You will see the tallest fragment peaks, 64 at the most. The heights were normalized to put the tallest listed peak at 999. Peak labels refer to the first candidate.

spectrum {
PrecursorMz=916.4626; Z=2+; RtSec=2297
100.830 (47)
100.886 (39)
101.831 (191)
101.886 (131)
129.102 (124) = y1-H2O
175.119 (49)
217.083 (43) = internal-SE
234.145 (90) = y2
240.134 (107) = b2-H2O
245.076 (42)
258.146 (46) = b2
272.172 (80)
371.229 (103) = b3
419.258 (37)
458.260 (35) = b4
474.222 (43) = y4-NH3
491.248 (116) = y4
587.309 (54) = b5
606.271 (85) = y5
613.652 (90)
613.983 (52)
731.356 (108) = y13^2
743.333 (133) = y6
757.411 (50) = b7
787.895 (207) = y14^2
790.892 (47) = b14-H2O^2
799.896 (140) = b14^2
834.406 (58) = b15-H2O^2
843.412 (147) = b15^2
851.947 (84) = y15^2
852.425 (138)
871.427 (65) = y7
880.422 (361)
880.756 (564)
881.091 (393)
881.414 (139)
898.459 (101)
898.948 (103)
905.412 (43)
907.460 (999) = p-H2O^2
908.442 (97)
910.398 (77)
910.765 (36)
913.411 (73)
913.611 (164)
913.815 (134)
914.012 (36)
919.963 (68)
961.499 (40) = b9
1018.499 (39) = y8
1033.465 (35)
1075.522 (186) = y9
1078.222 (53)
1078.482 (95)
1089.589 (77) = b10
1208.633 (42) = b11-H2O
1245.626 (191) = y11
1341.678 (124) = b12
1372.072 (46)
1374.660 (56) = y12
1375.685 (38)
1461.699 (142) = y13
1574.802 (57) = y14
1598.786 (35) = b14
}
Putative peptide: EKLSEGLGFKHDQESK (confident, 99%)
PTMs: none
Calculated monoisotopic mass: 1830.9112 Da
Mass error: -0.3 ppm
Cleavages seen: 13 of 15
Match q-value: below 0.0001
Order not shown by the fragments: G6-L7, Q13-E14

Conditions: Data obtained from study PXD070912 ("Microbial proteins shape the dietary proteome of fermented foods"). Conditions of this sample: material: tempeh; extract: SDS lysate, S-Trap tryptic peptides. The enzyme used for digestion was trypsin. The mass spectrometer used was Orbitrap Exploris 480, with HCD as the fragmentation method.